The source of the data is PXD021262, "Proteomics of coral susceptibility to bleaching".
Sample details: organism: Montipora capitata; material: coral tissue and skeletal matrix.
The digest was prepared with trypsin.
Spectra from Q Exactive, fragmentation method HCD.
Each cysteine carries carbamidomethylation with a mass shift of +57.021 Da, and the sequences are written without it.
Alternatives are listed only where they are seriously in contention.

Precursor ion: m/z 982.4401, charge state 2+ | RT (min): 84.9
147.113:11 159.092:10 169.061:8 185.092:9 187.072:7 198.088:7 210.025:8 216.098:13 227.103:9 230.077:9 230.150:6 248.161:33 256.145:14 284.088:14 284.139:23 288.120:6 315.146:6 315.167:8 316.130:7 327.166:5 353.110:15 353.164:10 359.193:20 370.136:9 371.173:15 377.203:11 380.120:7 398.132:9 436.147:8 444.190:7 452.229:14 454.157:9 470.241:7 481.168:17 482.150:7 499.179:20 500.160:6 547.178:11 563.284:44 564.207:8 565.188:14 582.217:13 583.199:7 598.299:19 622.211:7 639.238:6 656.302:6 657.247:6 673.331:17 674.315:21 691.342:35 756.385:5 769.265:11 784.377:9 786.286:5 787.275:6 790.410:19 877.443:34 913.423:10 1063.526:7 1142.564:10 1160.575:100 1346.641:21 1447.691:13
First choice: EGDNTTGEPWSVQWETK
How sure: confident
Could also be: n/a
Molecular formula: C85H122N22O32
Explained intensity: 76%
Bond coverage: 12 of 16
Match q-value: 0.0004
Order taken from the database: E1-G2, D3-T5, G7-E8
Interpreted peaks: y1 at 147.11, immonium W at 159.09, b2-18 at 169.06, b2 at 187.07, internal NT-18 at 198.09, internal NT at 216.10, internal EP at 227.10, internal DN at 230.08, y2-18 at 230.15, y2 at 248.16, internal PW-28 at 256.15, b3-18 at 284.09, internal PW at 284.14, internal TGE at 288.12, internal QW at 315.15, internal SVQ at 315.17, internal WE at 316.13, internal PWS-18 at 353.16, y3-18 at 359.19, internal PWS at 371.17, y3 at 377.20, b4-18 at 398.13, internal QWE at 444.19, internal PWSV at 470.24, b5-18 at 499.18, b5-17 at 500.16, y4 at 563.28, internal PWSVQ at 598.30, b7-18 at 657.25, y5-18 at 673.33, y5-17 at 674.32, y5 at 691.34, internal PWSVQW at 784.38, b8-18 at 786.29, b8-17 at 787.28, y6 at 790.41, y7 at 877.44, y8 at 1063.53, y9-18 at 1142.56, y9 at 1160.58, y11 at 1346.64, y12 at 1447.69